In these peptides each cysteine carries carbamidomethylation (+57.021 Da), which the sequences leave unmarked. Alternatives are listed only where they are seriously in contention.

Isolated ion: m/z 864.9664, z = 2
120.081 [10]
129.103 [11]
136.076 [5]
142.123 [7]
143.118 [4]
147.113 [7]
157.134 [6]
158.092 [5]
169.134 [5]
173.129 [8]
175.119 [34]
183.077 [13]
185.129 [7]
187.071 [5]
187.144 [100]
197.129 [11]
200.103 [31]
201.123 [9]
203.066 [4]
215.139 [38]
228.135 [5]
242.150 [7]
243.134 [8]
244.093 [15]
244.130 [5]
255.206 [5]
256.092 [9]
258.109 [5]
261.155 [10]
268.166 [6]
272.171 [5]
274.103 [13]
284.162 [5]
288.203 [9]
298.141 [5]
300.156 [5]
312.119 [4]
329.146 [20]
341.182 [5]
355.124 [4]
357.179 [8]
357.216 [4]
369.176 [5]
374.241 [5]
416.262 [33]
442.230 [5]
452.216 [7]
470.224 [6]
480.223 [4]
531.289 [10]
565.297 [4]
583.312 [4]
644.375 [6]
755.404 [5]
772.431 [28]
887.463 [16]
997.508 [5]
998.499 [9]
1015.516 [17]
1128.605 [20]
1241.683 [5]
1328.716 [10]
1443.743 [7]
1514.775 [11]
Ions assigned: 175.119 [y1 +R]; 288.203 [y2 +L]; 416.262 [y3 +Q]; 531.289 [y4 +D]; 644.375 [y5 +I]; 772.431 [y6 +Q]; 887.463 [y7 +D]; 1015.516 [y8 +Q]; 1128.605 [y9 +L]; 1241.683 [y10 +L]; 1328.716 [y11 +S]; 1443.743 [y12 +D]; 1514.775 [y13 +A]; 215.139 [b2 +TI]; 158.092 [y1-NH3]; 755.404 [y6-NH3]; 997.508 [y8-H2O]; 998.499 [y8-NH3]; 197.129 [b2-H2O]; 268.166 [b3-H2O]; 470.224 [b5-H2O]; 583.312 [b6-H2O]; 187.144 [a2]; 157.134 [internal IA-CO]; 173.129 [internal SL-CO]; 185.129 [internal IA]; 187.071 [internal AD]; 201.123 [internal SL]; 203.066 [internal DS]; 242.150 [internal LQ]; 244.093 [internal QD]; 256.092 [internal ADS-H2O]; 274.103 [internal ADS]; 300.156 [internal IAD]; 357.179 [internal LQD]
Sequences that fit:
1. TIADSLLQDQIDQLR | secure, 99%
Mods: none
Formula: C73H125N21O27
Calculated monoisotopic mass: 1727.9054 Da
Explained intensity: 69%
Backbone bonds with an ion: 13 of 14
Order not fixed by the main ion series: T1-I2

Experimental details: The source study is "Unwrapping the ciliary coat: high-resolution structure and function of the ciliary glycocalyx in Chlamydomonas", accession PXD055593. Sample from Chlamydomonas reinhardtii. The study characterises the ciliary glycocalyx of Chlamydomonas reinhardtii, whose main component is the mucin-like glycoprotein FMG1B, using cryo-EM, cryo-ET and proteomics, and compares wild type with fmg1b and fmg1a-fmg1b mutants. The runs deposited here are in-source CID LC-MS/MS analyses of isolated cilia from the wild-type strain, used to identify N-glycosites of FMG1B. The sample: strain: M32; genotype: wild type; material: isolated cilia. Digest: trypsin. The measurements used Q Exactive HF as the mass spectrometer and HCD for fragmentation.